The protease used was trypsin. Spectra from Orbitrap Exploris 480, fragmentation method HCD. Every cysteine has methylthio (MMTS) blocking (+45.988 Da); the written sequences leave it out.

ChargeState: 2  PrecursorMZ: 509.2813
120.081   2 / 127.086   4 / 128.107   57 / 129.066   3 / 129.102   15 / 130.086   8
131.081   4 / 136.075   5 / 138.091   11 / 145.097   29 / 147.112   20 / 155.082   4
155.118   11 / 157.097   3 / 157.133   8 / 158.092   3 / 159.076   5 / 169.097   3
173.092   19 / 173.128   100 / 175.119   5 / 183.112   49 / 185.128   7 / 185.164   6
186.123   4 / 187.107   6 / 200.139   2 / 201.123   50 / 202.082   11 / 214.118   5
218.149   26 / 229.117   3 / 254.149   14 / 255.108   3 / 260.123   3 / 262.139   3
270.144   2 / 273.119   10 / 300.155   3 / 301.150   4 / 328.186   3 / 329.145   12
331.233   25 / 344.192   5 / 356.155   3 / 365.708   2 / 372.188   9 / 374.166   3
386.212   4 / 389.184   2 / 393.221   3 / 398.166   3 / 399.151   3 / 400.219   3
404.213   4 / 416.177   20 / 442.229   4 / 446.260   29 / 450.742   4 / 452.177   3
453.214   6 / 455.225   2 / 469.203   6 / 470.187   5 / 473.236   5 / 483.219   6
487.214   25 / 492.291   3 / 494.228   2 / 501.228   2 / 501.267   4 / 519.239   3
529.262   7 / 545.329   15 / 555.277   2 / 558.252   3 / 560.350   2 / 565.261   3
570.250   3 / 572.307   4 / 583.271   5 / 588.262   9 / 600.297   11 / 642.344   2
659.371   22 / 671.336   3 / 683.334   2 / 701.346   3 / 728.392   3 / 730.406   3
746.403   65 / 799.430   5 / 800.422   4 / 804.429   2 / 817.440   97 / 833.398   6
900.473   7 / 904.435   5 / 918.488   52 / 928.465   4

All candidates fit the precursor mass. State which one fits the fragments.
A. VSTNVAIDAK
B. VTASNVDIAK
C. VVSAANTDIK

B, peptide VTASNVDIAK. Match counts for b and y ions: 10 for A, 12 for B and 2 for C.

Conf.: 99%
What each peak is: 147.112 y1; 218.149 y2; 331.233 y3; 446.260 y4; 545.329 y5; 659.371 y6; 746.403 y7; 817.440 y8; 918.488 y9; 201.123 b2; 473.236 b5; 572.307 b6; 129.102 y1-H2O; 130.086 y1-NH3; 200.139 y2-H2O; 642.344 y6-NH3; 728.392 y7-H2O; 799.430 y8-H2O; 400.219 y8-H2O++; 900.473 y9-H2O; 450.742 y9-H2O++; 183.112 b2-H2O; 254.149 b3-H2O; 455.225 b5-H2O; 555.277 b6-NH3; 173.128 a2; 131.081 int AS-CO; 145.097 int TA-CO; 155.082 int TA-H2O; 157.133 int IA-CO; 159.076 int AS; 173.092 int TA; 185.128 int IA; 186.123 int NV-CO; 202.082 int SN; 214.118 int NV; 229.117 int DI; 255.108 int ASN-H2O; 260.123 int TAS; 273.119 int ASN; 300.155 int DIA; 301.150 int SNV; 328.186 int VDI; 329.145 int NVD; 372.188 int ASNV; 374.166 int TASN; 416.177 int SNVD; 442.229 int NVDI